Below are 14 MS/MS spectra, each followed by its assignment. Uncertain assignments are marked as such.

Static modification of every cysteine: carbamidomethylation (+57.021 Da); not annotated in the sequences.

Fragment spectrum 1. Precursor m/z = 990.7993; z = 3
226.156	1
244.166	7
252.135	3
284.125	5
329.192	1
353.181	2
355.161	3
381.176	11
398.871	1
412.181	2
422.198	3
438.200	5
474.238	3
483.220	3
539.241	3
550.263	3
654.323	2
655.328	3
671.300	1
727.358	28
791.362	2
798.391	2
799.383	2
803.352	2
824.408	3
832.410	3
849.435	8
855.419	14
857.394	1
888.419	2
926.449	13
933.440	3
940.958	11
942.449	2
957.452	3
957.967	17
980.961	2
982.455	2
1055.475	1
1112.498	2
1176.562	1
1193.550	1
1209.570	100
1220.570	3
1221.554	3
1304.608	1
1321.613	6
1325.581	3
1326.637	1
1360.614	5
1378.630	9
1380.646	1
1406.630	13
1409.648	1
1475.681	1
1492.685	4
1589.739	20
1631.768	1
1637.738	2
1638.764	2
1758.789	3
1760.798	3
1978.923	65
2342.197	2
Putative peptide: GLPGPAGSPGPQ(deam)GFTGPPGEPGEPGAPGPMGSR via the M+2 peak - toss-up, 55% / GLPGPAGSPGPQGFTGPPGEPGEPGAPGPMGSR via the M+3 peak - long shot, 5% / another sequence or form - toss-up, 40%
Explained peaks, taking the likeliest candidate: 926.449 y10+ | 1209.570 y13+ | 1492.685 y16+ | 1589.739 y17+ | 252.135 PGP internal | 284.125 GPQ(deam) internal | 353.181 TGPP internal | 355.161 EPGA internal | 381.176 PGPQ(deam) internal | 438.200 PGPQ(deam)G internal

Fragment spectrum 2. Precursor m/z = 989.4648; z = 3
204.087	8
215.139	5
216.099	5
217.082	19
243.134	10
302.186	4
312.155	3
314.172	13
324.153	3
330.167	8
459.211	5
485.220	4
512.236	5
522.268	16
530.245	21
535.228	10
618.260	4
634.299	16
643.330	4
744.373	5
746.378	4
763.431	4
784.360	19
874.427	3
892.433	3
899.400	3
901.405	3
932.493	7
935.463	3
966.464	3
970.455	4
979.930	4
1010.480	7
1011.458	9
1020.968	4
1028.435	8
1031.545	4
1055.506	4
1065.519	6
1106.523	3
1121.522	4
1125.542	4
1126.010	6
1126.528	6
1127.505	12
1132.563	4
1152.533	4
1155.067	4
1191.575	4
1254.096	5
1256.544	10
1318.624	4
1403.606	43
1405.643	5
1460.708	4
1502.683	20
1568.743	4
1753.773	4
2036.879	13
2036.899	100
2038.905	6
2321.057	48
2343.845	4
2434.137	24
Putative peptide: SELEAIANVPADNHVFEVEDFDAFER via the M+3 peak - near certain, 98%
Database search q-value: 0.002
Source protein: Collagen alpha-1(XII) chain (col12a1a, A0AB32TBL0)
Residues: 577-602
Protein's organism: Danio rerio
Explained peaks: 522.268 y4+ | 784.360 y6+ | 899.400 y7+ | 1028.435 y8+ | 1127.505 y9+ | 1256.544 y10+ | 1403.606 y11+ | 1502.683 y12+ | 1753.773 y14+ | 2036.899 y17+ | 2321.057 y20+ | 2434.137 y21+ | 217.082 b2+ | 330.167 b3+ | 459.211 b4+ | 530.245 b5+ | 643.330 b6+ | 312.155 b3-H2O+ | 512.236 b5-H2O+ | 215.139 EL-CO internal | 243.134 EL internal | 314.172 LEA internal | 535.228 PADNH internal | 634.299 PADNHV internal

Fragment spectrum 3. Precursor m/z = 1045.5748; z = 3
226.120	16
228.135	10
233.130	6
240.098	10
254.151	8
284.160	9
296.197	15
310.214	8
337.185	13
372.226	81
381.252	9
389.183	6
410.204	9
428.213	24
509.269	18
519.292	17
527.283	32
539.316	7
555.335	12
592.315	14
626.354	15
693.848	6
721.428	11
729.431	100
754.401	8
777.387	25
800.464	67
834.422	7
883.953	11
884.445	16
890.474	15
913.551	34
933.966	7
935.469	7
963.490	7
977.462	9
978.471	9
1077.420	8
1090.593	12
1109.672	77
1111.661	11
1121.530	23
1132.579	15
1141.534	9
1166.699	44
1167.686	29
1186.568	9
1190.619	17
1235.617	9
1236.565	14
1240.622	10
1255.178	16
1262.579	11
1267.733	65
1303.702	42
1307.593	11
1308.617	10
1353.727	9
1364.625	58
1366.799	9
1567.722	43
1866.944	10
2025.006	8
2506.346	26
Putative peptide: SGSPVVVQVQLEREEEVTGPVIAPLFPQK via the M+2 peak - likely, 80% / SGSPVVVQVQ(deam)LEREEEVTGPVIAPLFPQK via the M+1 peak - long shot, 5%
Source protein: Activating signal cointegrator 1 complex subunit 3 (snrnp200, B0S754)
Residues: 2027-2055
Protein's organism: Danio rerio
Explained peaks, taking the likeliest candidate: 372.226 y3+ | 519.292 y4+ | 729.431 y6+ | 800.464 y7+ | 913.551 y8+ | 1109.672 y10+ | 555.335 y10++ | 1166.699 y11+ | 1267.733 y12+ | 1366.799 y13+ | 1303.702 y23++ | 428.213 b5+ | 527.283 b6+ | 626.354 b7+ | 754.401 b8+ | 883.953 b16++ | 410.204 b5-H2O+ | 509.269 b6-H2O+ | 226.120 PQ internal | 228.135 VQ internal | 254.151 GPV internal | 284.160 SPV internal | 296.197 PVV internal | 310.214 PVI internal | 381.252 PVIA internal

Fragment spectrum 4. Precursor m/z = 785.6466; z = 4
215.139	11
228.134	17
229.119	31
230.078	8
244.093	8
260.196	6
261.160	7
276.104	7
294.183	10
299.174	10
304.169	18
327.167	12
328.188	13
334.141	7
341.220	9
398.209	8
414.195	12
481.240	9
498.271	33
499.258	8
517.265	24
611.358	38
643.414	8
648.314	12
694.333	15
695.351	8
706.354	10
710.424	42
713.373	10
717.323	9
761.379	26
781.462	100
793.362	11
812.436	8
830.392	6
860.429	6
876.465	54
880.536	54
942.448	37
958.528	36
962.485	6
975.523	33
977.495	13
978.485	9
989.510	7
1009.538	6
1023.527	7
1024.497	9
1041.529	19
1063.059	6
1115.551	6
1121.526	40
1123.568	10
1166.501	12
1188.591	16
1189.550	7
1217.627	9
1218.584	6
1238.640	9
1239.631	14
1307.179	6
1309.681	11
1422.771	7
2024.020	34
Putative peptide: TGPAATTLNDVM(ox)QAESIIADNEVAVIGFFK via the M+1 peak - near certain, 98%
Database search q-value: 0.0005
Source protein: Protein disulfide-isomerase (p4hb, A0A0R4IPV5)
Residues: 131-160
Protein's organism: Danio rerio
Explained peaks: 294.183 y2+ | 498.271 y4+ | 611.358 y5+ | 710.424 y6+ | 781.462 y7+ | 880.536 y8+ | 1238.640 y11+ | 1309.681 y12+ | 1422.771 y13+ | 876.465 y16++ | 327.167 b4+ | 398.209 b5+ | 499.258 b6+ | 713.373 b8+ | 942.448 b10+ | 1041.529 b11+ | 481.240 b6-H2O+ | 1023.527 b11-H2O+ | 1024.497 b11-NH3+ | 228.134 a3+ | 299.174 a4+ | 215.139 TL internal | 229.119 EV internal | 230.078 ND internal | 244.093 NE internal | 276.104 M(ox)Q internal | 341.220 AVIG internal

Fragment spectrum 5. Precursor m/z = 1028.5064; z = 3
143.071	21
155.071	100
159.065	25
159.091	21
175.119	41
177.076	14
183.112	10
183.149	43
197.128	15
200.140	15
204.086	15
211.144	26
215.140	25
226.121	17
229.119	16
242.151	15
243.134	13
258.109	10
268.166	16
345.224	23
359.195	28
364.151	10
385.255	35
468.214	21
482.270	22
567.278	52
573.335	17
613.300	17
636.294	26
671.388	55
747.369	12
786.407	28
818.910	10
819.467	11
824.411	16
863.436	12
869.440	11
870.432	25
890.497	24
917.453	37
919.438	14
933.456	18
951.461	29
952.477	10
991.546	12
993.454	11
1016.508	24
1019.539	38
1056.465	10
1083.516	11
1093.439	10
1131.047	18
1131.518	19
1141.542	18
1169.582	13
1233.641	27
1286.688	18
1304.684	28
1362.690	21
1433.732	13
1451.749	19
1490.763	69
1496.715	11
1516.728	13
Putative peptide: EISFETM(ox)QQELQIGAEDVEAFVIDAVR - very likely, 90%
Precursor mass error: +5.5 ppm
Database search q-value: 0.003
Source protein: Eukaryotic translation initiation factor 3 subunit M (eif3m, Q7T3B0)
Residues: 291-317
Protein's organism: Danio rerio
Explained peaks: 175.119 y1+ | 345.224 y3+ | 573.335 y5+ | 819.467 y7+ | 890.497 y8+ | 1019.539 y9+ | 1233.641 y11+ | 1362.690 y12+ | 1433.732 y13+ | 1490.763 y14+ | 243.134 b2+ | 1093.439 b9-NH3+ | 215.140 a2+ | 242.151 IGA internal | 258.109 GAE internal | 364.151 SFE internal

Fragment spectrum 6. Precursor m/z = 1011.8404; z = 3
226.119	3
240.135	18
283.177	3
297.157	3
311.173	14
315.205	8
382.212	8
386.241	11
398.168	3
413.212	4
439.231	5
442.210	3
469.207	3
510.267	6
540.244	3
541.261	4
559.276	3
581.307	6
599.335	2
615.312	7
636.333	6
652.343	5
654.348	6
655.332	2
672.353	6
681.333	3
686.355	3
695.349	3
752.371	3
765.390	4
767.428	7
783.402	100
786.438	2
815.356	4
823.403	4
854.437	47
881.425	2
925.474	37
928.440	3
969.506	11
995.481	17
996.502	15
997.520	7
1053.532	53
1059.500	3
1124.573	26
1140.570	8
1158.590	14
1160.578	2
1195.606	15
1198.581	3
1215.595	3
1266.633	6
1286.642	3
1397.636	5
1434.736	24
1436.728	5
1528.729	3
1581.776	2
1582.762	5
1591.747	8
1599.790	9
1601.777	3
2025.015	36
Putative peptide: GLEVGHPGGFPHSQGALPVPGVELHLDCR via the M+1 peak - long shot, 30% / FLPPQVSFNSRRHVSFQMDDEEIVR - long shot, 25% / another sequence or form - toss-up, 45%
Explained peaks, taking the likeliest candidate: 1195.606 y10+ | 297.157 b6++ | 1528.729 b16+ | 996.502 b21++ | 541.261 y9-NH3++ | 672.353 b7-H2O+ | 1158.590 b24-NH3++

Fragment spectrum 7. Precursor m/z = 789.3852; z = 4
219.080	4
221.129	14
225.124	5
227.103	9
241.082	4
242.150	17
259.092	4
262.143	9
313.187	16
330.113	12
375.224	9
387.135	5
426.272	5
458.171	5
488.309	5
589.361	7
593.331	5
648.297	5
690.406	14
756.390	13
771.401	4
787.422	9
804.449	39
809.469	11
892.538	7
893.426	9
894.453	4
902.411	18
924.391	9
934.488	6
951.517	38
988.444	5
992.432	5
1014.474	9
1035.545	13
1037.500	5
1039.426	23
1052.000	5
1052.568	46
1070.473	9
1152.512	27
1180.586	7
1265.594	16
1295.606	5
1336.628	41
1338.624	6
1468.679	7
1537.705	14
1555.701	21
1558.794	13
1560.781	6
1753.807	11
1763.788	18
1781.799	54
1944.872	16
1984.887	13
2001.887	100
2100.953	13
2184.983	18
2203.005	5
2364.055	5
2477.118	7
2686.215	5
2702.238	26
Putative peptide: EEEELVERPHGYSPEYGVTFNTTIIDK via the M+2 peak - near certain, 99%
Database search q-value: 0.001
Source protein: Myomesin 1A (skelemin) (myom1a, A0A8M1NUG4)
Residues: 264-290
Protein's organism: Danio rerio
Explained peaks: 262.143 y2+ | 375.224 y3+ | 488.309 y4+ | 589.361 y5+ | 690.406 y6+ | 804.449 y7+ | 951.517 y8+ | 1052.568 y9+ | 259.092 b2+ | 1014.474 b8+ | 1468.679 b12+ | 1555.701 b13+ | 1781.799 b15+ | 1944.872 b16+ | 2001.887 b17+ | 2100.953 b18+ | 787.422 y7-NH3+ | 934.488 y8-NH3+ | 1035.545 y9-NH3+ | 241.082 b2-H2O+ | 1537.705 b13-H2O+ | 1763.788 b15-H2O+ | 1984.887 b17-NH3+ | 992.432 b17-H2O++ | 2184.983 b19-NH3+ | 1753.807 a15+ | 227.103 PE internal

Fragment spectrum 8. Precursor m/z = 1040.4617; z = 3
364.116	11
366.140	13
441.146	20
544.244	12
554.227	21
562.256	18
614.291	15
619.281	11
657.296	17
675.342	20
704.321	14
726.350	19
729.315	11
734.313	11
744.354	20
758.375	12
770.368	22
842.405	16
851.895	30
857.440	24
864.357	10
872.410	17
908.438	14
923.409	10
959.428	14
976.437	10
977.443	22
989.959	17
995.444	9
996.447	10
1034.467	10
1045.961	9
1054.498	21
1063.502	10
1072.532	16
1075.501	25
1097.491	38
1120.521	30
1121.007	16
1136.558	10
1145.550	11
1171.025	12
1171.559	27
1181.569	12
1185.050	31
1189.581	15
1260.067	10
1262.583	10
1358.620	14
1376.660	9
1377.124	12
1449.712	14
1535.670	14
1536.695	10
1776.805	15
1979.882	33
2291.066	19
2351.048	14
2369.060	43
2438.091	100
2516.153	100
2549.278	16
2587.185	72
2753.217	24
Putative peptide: SADEEAFEDNSEEYIIRDLEGSDIDTR via the M+1 peak - toss-up, 55% / another sequence or form - toss-up, 45%
Explained peaks: 1120.521 y10+ | 2369.060 y20+ | 1185.050 y20++ | 2516.153 y21+ | 2587.185 y22+ | 1358.620 y23++ | 1054.498 y18-NH3++ | 2351.048 y20-H2O+ | 1034.467 precursor-NH3+++

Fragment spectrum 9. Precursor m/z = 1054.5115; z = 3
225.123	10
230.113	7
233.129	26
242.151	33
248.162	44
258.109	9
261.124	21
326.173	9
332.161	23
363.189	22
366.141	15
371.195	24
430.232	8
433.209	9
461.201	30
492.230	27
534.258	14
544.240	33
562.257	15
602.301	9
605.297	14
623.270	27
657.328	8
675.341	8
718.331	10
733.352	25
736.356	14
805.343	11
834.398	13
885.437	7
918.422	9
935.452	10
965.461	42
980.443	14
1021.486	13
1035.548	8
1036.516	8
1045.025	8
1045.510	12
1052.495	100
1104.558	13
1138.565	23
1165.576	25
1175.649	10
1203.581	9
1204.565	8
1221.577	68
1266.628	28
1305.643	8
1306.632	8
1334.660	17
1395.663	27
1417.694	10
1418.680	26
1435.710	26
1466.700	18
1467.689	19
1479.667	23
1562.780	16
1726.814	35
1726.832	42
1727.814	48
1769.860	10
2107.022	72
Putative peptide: LQEYAQTTSQALTPYAETISTQLMEN(deam)TK - near certain, 99%
Precursor mass error: +0.2 ppm
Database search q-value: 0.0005
Source protein: Apolipoprotein A-Ia (apoa1a, O42363)
Residues: 73-100
Protein's organism: Danio rerio
Explained peaks: 248.162 y2+ | 363.189 y3+ | 492.230 y4+ | 623.270 y5+ | 736.356 y6+ | 965.461 y8+ | 1052.495 y9+ | 1165.576 y10+ | 1266.628 y11+ | 1395.663 y12+ | 1466.700 y13+ | 1726.814 y15+ | 242.151 b2+ | 371.195 b3+ | 534.258 b4+ | 605.297 b5+ | 733.352 b6+ | 834.398 b7+ | 935.452 b8+ | 1221.577 b11+ | 1334.660 b12+ | 1435.710 b13+ | 1305.643 y24-H2O++ | 225.123 b2-NH3+ | 918.422 b8-NH3+ | 1204.565 b11-NH3+ | 1417.694 b13-H2O+ | 1418.680 b13-NH3+ | 230.113 QT internal | 233.129 PY-CO internal | 258.109 QE internal | 261.124 PY internal | 332.161 PYA internal | 430.232 ISTQ internal | 433.209 TPYA internal | 461.201 PYAE internal | 1727.814 y15+ M+1

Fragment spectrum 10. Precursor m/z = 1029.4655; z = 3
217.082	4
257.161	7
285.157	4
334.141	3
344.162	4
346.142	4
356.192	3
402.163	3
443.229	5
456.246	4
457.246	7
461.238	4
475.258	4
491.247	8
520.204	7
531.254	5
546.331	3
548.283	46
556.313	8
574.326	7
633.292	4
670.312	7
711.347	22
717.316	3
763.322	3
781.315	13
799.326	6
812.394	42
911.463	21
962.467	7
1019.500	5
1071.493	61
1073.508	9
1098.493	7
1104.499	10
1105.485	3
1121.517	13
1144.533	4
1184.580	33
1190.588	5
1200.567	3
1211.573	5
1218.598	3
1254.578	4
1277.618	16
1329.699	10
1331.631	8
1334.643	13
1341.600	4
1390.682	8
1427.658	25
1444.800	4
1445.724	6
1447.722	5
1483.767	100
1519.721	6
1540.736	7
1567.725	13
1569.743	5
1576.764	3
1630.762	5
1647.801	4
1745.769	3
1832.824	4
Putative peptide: SEGQFSYPTSGISN(deam)GQNFICVTYPFER - very likely, 95%
Precursor mass error: -0.5 ppm
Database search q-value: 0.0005
Source protein: Deoxyribonuclease-2-alpha (dnase2, B0JZP5)
Residues: 139-165
Protein's organism: Danio rerio
Explained peaks: 548.283 y4+ | 711.347 y5+ | 812.394 y6+ | 911.463 y7+ | 1071.493 y8+ | 1184.580 y9+ | 1331.631 y10+ | 1630.762 y13+ | 1832.824 y15+ | 1144.533 y20++ | 217.082 b2+ | 402.163 b4+ | 799.326 b7+ | 1254.578 b12+ | 1341.600 b13+ | 531.254 y4-NH3+ | 781.315 b7-H2O+ | 456.246 PTSGI internal | 461.238 VTYP internal

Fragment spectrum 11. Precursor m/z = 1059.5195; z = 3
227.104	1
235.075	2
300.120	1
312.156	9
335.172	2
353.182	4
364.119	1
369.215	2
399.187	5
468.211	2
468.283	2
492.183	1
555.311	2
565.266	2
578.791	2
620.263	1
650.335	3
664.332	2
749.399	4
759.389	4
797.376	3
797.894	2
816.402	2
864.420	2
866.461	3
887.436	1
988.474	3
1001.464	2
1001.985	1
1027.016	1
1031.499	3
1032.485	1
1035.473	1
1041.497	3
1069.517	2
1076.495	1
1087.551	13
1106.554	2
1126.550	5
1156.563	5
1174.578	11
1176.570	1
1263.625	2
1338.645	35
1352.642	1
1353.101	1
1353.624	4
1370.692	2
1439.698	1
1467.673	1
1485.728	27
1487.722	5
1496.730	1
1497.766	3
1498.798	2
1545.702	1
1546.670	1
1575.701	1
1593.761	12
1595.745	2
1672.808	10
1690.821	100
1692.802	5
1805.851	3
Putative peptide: MSDASKPVTAVSPVDPPGTPDYVDVTSESVK via the M+1 peak - near certain, 99%
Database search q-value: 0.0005
Source protein: Titin isoform X1 (ttn.1, A0AC58GHJ4)
Residues: 22185-22215
Protein's organism: Danio rerio
Explained peaks: 650.335 y6+ | 749.399 y7+ | 864.420 y8+ | 1126.550 y10+ | 1338.645 y12+ | 1439.698 y13+ | 1496.730 y14+ | 1593.761 y15+ | 797.376 y15++ | 1690.821 y16+ | 1805.851 y17+ | 492.183 b5+ | 620.263 b6+ | 816.402 b8+ | 988.474 b10+ | 1087.551 b11+ | 1174.578 b12+ | 1370.692 b14+ | 1485.728 b15+ | 1156.563 b23++ | 1263.625 b25++ | 1672.808 y16-H2O+ | 1069.517 b11-H2O+ | 578.791 b12-H2O++ | 312.156 PVD internal | 353.182 PPGT internal | 369.215 PVTA internal | 399.187 SPVD internal | 468.211 PGTPD internal | 468.283 PVTAV internal | 555.311 PVTAVS internal | 565.266 PPGTPD internal

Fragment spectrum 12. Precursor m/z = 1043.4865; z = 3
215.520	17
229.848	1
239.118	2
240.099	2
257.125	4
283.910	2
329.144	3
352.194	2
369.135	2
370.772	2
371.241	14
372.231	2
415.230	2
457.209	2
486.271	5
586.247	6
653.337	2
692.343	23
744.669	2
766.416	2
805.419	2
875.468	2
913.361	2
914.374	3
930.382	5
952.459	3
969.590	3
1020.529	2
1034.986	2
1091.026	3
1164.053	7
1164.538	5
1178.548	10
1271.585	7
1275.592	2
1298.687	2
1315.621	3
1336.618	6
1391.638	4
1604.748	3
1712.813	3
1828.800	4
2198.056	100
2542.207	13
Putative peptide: AEQQESQEPPENRPESLPEGFFDDPVR via the M+1 peak - very likely, 90%
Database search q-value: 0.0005
Explained peaks: 371.241 y3+ | 486.271 y4+ | 952.459 y8+ | 1178.548 y10+ | 1604.748 y14+ | 2198.056 y19+ | 1164.053 y20++ | 2542.207 y22+ | 1271.585 y22++ | 329.144 b3+ | 457.209 b4+ | 586.247 b5+ | 930.382 b8+ | 1091.026 y19-NH3++ | 1391.638 y24-NH3++ | 913.361 b8-NH3+ | 257.125 QQ internal

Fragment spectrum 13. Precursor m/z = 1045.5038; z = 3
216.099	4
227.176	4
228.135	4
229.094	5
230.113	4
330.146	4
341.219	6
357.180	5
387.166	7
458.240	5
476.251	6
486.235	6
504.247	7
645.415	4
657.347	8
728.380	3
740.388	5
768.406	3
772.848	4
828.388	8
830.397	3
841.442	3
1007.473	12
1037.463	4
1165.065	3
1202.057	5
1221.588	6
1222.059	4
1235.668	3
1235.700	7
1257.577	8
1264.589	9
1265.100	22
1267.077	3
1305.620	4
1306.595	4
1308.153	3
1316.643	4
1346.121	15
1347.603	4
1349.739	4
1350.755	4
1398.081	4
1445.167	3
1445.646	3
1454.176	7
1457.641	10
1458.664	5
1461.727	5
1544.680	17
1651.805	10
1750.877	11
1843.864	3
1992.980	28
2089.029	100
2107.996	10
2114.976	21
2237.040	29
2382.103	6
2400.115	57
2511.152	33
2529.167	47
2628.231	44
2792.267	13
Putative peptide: LLNTYQYEDNQVGDEDAFSREPFILR via the M+2 peak - near certain, 99%
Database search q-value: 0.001
Source protein: Deoxyribonuclease (dnase1l4.2, Q6P4U8)
Residues: 94-119
Protein's organism: Danio rerio
Explained peaks: 645.415 y5+ | 1235.700 y10+ | 740.388 y12++ | 1651.805 y14+ | 1750.877 y15+ | 1992.980 y17+ | 2107.996 y18+ | 2237.040 y19+ | 2400.115 y20+ | 1264.589 y21++ | 1346.121 y22++ | 2792.267 y23+ | 227.176 b2+ | 341.219 b3+ | 1461.727 y12-H2O+ | 2382.103 y20-H2O+ | 2511.152 y21-NH3+ | 1445.167 y24-NH3++ | 1007.473 b8-H2O+ | 1265.100 y21++ M+1

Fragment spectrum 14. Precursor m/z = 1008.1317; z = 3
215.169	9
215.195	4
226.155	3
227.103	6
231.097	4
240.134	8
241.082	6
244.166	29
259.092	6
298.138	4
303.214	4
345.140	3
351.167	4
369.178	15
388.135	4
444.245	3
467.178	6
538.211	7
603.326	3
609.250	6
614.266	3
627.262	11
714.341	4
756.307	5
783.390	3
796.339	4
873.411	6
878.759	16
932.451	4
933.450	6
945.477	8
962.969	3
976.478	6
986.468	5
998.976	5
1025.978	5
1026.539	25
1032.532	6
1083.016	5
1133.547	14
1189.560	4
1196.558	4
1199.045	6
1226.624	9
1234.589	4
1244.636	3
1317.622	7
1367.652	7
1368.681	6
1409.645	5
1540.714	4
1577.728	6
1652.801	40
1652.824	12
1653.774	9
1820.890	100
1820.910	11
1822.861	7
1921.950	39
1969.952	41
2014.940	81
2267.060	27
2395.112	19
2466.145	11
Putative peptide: EEEPAAETNETPAPEAEAEPKVEEAEPK via the M+1 peak - near certain, 99%
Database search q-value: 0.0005
Source protein: MARCKS-related protein 1-A (marcksl1a, Q6PD99)
Residues: 144-171
Protein's organism: Danio rerio
Explained peaks: 244.166 y2+ | 444.245 y4+ | 1026.539 y9+ | 1226.624 y11+ | 1652.801 y15+ | 1820.890 y17+ | 1921.950 y18+ | 1083.016 y20++ | 1133.547 y21++ | 2395.112 y22+ | 2466.145 y23+ | 1317.622 y25++ | 259.092 b2+ | 388.135 b3+ | 627.262 b6+ | 756.307 b7+ | 226.155 y2-H2O+ | 783.390 y7-H2O+ | 241.082 b2-H2O+ | 467.178 b4-H2O+ | 538.211 b5-H2O+ | 609.250 b6-H2O+ | 231.097 a2+ | 227.103 EP internal | 240.134 PAA internal | 298.138 EPA internal | 345.140 ETN internal | 369.178 EPAA internal

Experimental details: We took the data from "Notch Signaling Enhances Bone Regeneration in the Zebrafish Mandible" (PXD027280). The sample comes from Danio rerio. The protease here was trypsin. The mass spectrometer was Q Exactive HF. Peaks come from MaxQuant's processed lists, in which most multiply charged fragments are given as 1+.